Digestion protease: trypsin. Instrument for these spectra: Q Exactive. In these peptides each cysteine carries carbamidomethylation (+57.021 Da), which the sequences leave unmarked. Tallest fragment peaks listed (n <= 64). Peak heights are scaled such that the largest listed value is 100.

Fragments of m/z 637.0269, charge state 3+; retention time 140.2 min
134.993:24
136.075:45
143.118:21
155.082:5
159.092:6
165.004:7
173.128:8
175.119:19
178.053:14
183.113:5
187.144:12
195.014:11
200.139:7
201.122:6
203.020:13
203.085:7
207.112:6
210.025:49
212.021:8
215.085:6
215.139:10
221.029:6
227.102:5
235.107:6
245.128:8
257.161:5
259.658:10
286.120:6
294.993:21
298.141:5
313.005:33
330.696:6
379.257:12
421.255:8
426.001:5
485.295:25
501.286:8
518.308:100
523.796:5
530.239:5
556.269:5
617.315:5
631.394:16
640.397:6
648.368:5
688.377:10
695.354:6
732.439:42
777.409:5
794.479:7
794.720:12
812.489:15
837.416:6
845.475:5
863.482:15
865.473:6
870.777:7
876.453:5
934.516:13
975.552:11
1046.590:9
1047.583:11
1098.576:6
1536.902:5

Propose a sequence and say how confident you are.
GLVEKLTAYAMTIPFVR [99%]

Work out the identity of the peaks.
136.08: imm Y
143.12: a2
175.12: y1
187.14: internal LT-CO
203.09: internal AM
207.11: internal AY-CO
215.14: internal LT
235.11: internal AY
245.13: internal PF
257.16: y2-NH3
259.66: y4++
421.26: y3
501.29: y4-NH3
518.31: y4
523.80: b10++
631.39: y5
640.40: b6
732.44: y6
794.48: b8-H2O
812.49: b8
845.48: y7-H2O
863.48: y7
934.52: y8
975.55: b9
1046.59: b10

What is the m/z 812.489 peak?
m/z 812.489 is identified as b8, representing the first 8 residues (GLVEKLTA), charge 1+.

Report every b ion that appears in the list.
b6, b8, b9 and b10.

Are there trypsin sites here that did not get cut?
The count is 1, after K5.